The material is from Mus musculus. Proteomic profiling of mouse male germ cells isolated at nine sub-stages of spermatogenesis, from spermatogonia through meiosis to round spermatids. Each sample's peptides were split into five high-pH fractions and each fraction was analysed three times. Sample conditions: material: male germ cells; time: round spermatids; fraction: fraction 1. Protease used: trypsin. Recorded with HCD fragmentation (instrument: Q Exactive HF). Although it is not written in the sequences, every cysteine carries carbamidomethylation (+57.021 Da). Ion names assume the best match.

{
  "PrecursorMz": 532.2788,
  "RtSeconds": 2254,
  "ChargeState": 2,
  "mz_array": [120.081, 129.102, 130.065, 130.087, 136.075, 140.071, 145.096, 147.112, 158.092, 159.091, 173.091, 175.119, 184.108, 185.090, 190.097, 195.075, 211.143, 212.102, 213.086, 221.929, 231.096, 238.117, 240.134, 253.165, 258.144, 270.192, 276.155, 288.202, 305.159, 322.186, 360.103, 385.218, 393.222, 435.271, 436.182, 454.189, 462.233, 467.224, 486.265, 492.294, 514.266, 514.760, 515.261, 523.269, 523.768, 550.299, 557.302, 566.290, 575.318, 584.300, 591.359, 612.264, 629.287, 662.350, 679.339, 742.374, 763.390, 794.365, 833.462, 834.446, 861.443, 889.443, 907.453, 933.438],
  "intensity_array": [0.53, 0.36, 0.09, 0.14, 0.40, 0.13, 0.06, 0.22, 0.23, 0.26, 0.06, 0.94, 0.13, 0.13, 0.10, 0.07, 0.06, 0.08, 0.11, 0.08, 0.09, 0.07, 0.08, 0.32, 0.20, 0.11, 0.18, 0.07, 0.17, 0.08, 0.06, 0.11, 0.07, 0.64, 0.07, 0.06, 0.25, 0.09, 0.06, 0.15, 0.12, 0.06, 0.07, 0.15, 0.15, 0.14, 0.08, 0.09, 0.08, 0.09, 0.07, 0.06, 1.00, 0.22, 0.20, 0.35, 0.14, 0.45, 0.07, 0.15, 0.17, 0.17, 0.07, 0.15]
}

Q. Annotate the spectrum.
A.
175.119  y1 +R
322.186  y2 +F
435.271  y3 +L
550.299  y4 +D
679.339  y5 +E
794.365  y6 +D
270.192  b2 +LR
385.218  b3 +D
514.266  b4 +E
629.287  b5 +D
742.374  b6 +L
889.443  b7 +F
158.092  y1-NH3
305.159  y2-NH3
933.438  y7-NH3
467.224  y7-NH3^2
253.165  b2-NH3
612.264  b5-NH3
486.265  a4
861.443  a7
523.269  precursor-H2O^2
523.768  precursor-NH3^2
360.103  DED internal
120.081  imm F

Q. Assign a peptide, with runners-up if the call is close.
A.
- LRDEDLFR | 99%